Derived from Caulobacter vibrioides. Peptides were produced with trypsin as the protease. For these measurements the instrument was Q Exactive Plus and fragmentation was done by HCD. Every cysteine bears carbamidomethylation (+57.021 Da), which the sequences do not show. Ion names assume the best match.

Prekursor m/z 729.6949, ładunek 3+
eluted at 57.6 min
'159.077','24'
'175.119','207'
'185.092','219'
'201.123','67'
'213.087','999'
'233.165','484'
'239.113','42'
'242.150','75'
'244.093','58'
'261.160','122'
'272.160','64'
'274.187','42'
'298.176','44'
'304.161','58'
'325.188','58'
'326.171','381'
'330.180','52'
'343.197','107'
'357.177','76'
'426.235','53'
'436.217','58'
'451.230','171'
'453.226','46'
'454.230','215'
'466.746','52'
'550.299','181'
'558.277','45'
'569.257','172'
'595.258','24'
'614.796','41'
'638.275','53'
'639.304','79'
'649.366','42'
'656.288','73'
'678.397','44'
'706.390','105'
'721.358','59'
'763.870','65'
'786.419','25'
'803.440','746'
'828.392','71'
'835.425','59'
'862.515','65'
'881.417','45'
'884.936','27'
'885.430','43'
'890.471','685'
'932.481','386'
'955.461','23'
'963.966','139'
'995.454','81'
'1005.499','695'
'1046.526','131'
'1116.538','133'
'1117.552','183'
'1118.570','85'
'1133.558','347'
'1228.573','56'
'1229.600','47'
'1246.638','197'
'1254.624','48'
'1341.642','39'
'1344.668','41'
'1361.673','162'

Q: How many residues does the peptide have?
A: It has 19 residues.

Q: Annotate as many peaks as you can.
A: y_1 at 175.119 | a_2 at 233.165 | b_2 at 261.160 | internal LSA at 272.160 | b_3-H2O at 330.180 | y_3 at 453.226 | y_7(2+) at 466.746 | y_4 at 639.304 | y_5-NH3 at 721.358 | y_13(2+) at 763.870 | y_14(2+) at 828.392 | y_6 at 835.425 | y_15(2+) at 884.936 | y_15(2+)+i at 885.430 | y_7 at 932.481 | y_17-NH3(2+) at 955.461 | y_17(2+) at 963.966 | y_8 at 1046.526 | y_9 at 1117.552 | y_10 at 1254.624 | y_11 at 1341.642

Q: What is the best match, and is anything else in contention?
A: FLSALEGQSHANPPVWFMR
Estimated confidence: 90%
Alternative assignments: -

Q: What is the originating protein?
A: Uroporphyrinogen decarboxylase (hemE, B8GW41), residues 14 to 32.

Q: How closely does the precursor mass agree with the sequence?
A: m/z (calc) = 729.6983; error = -4.7 ppm.